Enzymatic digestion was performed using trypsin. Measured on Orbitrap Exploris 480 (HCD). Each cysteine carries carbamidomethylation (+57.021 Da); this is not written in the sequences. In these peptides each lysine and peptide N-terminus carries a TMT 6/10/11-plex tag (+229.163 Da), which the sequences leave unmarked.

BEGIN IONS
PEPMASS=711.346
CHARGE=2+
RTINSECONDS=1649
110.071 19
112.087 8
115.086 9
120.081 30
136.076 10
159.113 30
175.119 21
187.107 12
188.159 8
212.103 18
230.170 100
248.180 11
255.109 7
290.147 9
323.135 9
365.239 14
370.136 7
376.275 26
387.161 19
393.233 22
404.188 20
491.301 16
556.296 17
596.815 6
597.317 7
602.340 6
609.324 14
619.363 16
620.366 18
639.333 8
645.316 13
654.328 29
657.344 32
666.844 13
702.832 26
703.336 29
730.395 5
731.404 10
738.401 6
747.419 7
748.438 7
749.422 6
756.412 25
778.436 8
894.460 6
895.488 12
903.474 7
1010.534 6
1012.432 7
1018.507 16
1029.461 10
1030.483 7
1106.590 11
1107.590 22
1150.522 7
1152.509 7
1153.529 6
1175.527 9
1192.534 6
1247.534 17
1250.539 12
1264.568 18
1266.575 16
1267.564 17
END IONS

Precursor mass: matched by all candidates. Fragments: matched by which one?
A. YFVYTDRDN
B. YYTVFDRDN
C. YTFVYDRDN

YYTVFDRDN, option B. The number of matched b and y ions is 6 for A, 9 for B and 6 for C.

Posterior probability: 0.99
Ions assigned:
404.19	y3+
1029.46	y8+
393.23	b1+
556.30	b2+
657.34	b3+
756.41	b4+
903.47	b5+
1018.51	b6+
645.32	b8++
387.16	y3-NH3+
1012.43	y8-NH3+
639.33	b3-H2O+
738.40	b4-H2O+
365.24	a1+
702.83	precursor-NH3++
112.09	immonium R-NH3
120.08	immonium F
136.08	immonium Y
230.17	tag ion
703.34	precursor-NH3++ isotope